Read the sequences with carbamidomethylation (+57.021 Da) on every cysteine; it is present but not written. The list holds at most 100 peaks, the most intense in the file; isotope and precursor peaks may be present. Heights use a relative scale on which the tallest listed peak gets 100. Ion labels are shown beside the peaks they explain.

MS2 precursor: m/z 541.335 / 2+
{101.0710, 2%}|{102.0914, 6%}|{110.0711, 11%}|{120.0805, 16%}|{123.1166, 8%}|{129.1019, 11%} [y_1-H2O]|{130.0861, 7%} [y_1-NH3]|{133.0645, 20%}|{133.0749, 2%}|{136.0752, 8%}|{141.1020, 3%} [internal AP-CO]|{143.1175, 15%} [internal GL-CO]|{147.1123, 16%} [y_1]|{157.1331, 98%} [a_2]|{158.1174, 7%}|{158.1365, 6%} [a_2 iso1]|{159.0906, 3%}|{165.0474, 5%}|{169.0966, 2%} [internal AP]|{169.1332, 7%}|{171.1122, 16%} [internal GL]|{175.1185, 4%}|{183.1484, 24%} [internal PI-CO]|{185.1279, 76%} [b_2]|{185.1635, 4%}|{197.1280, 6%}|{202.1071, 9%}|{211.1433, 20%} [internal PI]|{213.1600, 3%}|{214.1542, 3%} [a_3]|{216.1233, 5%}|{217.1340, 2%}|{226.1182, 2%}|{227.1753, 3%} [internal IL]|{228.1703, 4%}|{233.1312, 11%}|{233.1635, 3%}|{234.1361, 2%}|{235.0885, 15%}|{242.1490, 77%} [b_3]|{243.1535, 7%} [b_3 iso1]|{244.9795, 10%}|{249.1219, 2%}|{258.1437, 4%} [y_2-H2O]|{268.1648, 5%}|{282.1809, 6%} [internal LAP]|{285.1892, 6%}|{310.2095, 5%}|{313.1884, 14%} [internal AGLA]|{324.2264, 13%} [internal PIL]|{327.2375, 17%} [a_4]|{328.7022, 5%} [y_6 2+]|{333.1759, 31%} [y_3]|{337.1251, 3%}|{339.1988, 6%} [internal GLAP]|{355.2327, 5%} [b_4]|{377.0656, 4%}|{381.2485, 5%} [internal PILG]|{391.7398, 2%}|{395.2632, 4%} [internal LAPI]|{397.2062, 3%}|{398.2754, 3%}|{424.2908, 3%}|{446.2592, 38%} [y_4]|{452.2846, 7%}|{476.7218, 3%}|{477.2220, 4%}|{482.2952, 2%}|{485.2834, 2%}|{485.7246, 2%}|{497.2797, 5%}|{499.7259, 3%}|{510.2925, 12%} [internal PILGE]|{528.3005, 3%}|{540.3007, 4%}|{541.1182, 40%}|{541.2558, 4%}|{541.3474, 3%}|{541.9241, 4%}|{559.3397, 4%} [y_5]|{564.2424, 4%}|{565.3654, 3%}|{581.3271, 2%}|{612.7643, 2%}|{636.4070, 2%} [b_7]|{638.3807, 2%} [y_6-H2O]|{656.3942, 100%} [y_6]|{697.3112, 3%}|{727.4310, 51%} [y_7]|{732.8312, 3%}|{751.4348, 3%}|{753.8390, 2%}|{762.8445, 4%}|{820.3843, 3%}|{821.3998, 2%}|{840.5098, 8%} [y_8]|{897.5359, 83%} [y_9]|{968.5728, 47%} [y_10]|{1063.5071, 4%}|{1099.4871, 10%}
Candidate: IAGLAPILGEK - 99%
Calculated mass: 1080.6543 Da; Share of listed intensity explained: 71%; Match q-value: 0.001; Source protein: Protein phosphatase 2A structural subunit (DASC09_000240, A0AAV5QED0); Position in protein: 382-392; Measured neutral mass: 1080.655 Da; Order not fixed by the main ion series: G9-E10

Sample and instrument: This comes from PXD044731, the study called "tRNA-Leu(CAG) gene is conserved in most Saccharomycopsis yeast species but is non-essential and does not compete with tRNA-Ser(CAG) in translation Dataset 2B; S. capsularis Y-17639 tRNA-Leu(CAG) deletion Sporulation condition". The sample analysed here came from Saccharomycopsis capsularis. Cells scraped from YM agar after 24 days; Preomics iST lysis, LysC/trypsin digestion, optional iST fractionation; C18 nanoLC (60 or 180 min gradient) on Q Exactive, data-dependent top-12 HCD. The sample: strain: NRRL Y-17639; genotype: tRNA-Leu(CAG) deletion; material: cells; treatment: sporulation condition; medium: YM agar; time: 24 days at 25 °C. Proteins were cut into peptides with trypsin. Spectra were acquired on Q Exactive. Fragment peaks have been charge-reduced to 1+ wherever their charge could be determined.